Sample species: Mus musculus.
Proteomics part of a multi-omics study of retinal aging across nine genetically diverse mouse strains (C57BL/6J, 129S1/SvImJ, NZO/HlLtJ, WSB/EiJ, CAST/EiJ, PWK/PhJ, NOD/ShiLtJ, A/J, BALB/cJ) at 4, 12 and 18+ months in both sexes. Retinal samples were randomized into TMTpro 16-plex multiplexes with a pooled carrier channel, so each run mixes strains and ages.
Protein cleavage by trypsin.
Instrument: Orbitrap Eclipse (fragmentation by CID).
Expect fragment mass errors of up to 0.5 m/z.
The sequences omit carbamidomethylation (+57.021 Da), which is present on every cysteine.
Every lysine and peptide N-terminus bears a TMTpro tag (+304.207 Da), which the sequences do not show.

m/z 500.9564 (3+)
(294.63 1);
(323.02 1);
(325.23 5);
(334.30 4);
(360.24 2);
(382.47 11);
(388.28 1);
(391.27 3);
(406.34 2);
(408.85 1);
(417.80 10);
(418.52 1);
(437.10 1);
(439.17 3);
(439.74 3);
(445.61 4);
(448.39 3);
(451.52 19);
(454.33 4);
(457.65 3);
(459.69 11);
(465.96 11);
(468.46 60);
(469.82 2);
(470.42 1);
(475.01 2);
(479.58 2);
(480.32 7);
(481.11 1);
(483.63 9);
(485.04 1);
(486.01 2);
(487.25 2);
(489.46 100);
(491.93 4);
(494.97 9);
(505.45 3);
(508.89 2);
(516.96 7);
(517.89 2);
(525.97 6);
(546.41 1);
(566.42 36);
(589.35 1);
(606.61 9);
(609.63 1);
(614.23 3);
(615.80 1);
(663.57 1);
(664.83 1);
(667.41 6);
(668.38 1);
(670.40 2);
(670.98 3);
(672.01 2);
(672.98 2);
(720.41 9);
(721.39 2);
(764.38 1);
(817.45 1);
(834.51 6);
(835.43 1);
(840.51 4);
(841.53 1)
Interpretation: TVTNNTDK
Confidence in the match: high
Modifications: only the fixed ones
Elemental formula: C51[13C]14H111N13[15N]4O22
Calculated mass: 1499.8441 Da
Precursor error: +2.2 ppm
Intensity explained: 47%
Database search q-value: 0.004
Protein match: S-arrestin (Sag, P20443)
Protein positions: 226-233
Neutral mass: 1499.847 Da
Termini: one end was not made by the enzyme
Explained peaks:
(294.63 1) [?];
(323.02 1) [?];
(325.23 5) [?];
(334.30 4) [y3++];
(360.24 2) [?];
(382.47 11) [y4-H2O++];
(388.28 1) [?];
(391.27 3) [y4++];
(406.34 2) [b1];
(408.85 1) [?];
(417.80 10) [b5++];
(418.52 1) [?];
(437.10 1) [?];
(439.17 3) [?];
(439.74 3) [?];
(445.61 4) [?];
(448.39 3) [y5++];
(451.52 19) [y1];
(454.33 4) [?];
(457.65 3) [?];
(459.69 11) [?];
(465.96 11) [?];
(468.46 60) [b6++];
(469.82 2) [?];
(470.42 1) [?];
(475.01 2) [?];
(479.58 2) [?];
(480.32 7) [?];
(481.11 1) [?];
(483.63 9) [?];
(485.04 1) [?];
(486.01 2) [?];
(487.25 2) [?];
(489.46 100) [?];
(491.93 4) [?];
(494.97 9) [parent-H2O+++];
(505.45 3) [b2];
(508.89 2) [?];
(516.96 7) [?];
(517.89 2) [?];
(525.97 6) [b7++];
(546.41 1) [?];
(566.42 36) [y2];
(589.35 1) [?];
(606.61 9) [b3];
(609.63 1) [?];
(614.23 3) [?];
(615.80 1) [?];
(663.57 1) [?];
(664.83 1) [?];
(667.41 6) [y3];
(668.38 1) [y3 M+1];
(670.40 2) [?];
(670.98 3) [?];
(672.01 2) [?];
(672.98 2) [?];
(720.41 9) [b4];
(721.39 2) [b4 M+1];
(764.38 1) [?];
(817.45 1) [?];
(834.51 6) [b5];
(835.43 1) [b5 M+1];
(840.51 4) [?];
(841.53 1) [?]